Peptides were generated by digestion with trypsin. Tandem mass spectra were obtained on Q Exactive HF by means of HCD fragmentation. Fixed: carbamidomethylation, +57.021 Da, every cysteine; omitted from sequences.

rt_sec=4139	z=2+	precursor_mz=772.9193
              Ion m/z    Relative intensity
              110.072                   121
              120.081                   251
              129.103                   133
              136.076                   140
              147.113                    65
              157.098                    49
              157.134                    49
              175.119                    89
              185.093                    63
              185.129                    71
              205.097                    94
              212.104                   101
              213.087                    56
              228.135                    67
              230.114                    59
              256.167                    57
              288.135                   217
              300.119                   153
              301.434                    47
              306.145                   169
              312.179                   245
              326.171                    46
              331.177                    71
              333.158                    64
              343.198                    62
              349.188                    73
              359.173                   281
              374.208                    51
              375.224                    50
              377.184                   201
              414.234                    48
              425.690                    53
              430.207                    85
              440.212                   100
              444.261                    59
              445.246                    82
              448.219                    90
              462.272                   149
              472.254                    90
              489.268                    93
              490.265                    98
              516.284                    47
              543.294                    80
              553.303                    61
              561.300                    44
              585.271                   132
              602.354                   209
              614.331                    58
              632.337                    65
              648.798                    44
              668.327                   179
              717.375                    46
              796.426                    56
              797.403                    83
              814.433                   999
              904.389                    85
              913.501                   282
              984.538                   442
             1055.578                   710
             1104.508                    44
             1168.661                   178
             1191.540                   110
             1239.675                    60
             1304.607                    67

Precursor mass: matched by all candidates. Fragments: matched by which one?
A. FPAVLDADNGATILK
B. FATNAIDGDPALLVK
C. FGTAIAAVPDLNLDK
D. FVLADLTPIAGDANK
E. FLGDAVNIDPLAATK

C.

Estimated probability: 0.99
Fragment matches: y(1) at 147.11, y(3) at 375.22, y(4) at 489.27, y(5) at 602.35, y(6) at 717.38, y(7) at 814.43, y(8) at 913.50, y(9) at 984.54, y(10) at 1055.58, y(11) at 1168.66, b(2) at 205.10, b(3) at 306.15, b(4) at 377.18, b(5) at 490.27, b(6) at 561.30, b(7) at 632.34, y(1)-H2O at 129.10, y(7)-H2O at 796.43, y(7)-NH3 at 797.40, b(3)-H2O at 288.14, b(4)-H2O at 359.17, b(5)-H2O at 472.25, b(6)-H2O at 543.29, b(7)-H2O at 614.33, a(4) at 349.19, a(5) at 462.27, int. AI-CO at 157.13, int. PD-CO at 185.09, int. AI at 185.13, int. GTA-H2O at 212.10, int. PD at 213.09, int. LN at 228.14, int. GTA at 230.11, int. AIA at 256.17, int. PDL at 326.17, int. GTAI at 343.20, int. PDLN at 440.21, int. PDLNLD at 668.33, imm. F at 120.08